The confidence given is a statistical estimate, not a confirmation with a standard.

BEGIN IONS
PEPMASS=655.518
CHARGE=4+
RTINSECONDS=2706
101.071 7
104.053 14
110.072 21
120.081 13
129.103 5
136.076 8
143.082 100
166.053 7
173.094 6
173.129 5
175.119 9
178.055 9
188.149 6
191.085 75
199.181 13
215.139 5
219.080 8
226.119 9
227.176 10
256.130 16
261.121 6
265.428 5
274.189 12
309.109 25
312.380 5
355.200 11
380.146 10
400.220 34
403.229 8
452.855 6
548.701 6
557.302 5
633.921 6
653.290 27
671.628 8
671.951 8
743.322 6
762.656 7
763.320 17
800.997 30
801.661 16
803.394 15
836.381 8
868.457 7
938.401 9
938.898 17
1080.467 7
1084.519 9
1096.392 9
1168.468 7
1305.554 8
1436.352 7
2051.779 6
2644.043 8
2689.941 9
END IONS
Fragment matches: imm. Q = 101.071; imm. M = 104.053; imm. H = 110.072; imm. F = 120.081; y_1 = 175.119; a_2 = 191.085; b_2 = 219.080; y_2 = 274.189; y_3 = 403.229; y_11++ = 653.290; y_18+++ = 671.628; y_21+++ = 762.656; y_22+++ = 800.997; y_17++ = 938.401; y_17++ isotope = 938.898; y_9 = 1080.467
Ranking:
1) SMDGSEHGDGGFHPQEDSSMQEVR, highly likely, 90%
Elemental formula: C104H155N33O43S2; Calculated mass: 2618.0398 Da; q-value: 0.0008; Observed mass: 2618.043 Da; Residues whose order the peaks leave open: S1-M2, G4-E6, G8-H13, P14-Q15, E16-Q21

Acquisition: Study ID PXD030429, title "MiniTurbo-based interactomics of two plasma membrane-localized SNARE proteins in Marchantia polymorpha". The material is from Marchantia polymorpha. The peptides result from digestion with trypsin. Fragmentation: HCD; instrument: Q Exactive.